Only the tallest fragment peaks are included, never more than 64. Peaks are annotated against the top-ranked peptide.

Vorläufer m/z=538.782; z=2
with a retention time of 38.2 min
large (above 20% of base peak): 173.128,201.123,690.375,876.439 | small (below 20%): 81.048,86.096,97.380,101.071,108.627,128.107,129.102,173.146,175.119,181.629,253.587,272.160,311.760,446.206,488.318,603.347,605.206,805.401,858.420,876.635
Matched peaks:
mz,ion
175.119,y1 +R
488.318,y4 +SII
603.347,y5 +D
690.375,y6 +S
805.401,y7 +D
876.439,y8 +A
201.123,b2 +TV
272.160,b3 +A
173.128,a2
86.096,Imm-L/I
Candidates, best first:
  TVADSDSIIR (prob. 99%)
Calculated mass: 1075.5510 Da
Intensity explained: 86%
Bond coverage: 6 of 9
Neutral mass: 1075.549 Da
Order not fixed by the main ion series: T1-V2, S7-I9

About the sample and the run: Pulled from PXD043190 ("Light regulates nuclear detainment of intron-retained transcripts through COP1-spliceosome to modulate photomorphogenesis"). This one is from Arabidopsis thaliana. The sample: genotype: DCS2 overexpression (YFP tag); treatment: immunoprecipitation bait DCS2 (YFP tag). Proteins were proteolysed with trypsin. These are HCD spectra acquired on Orbitrap Fusion.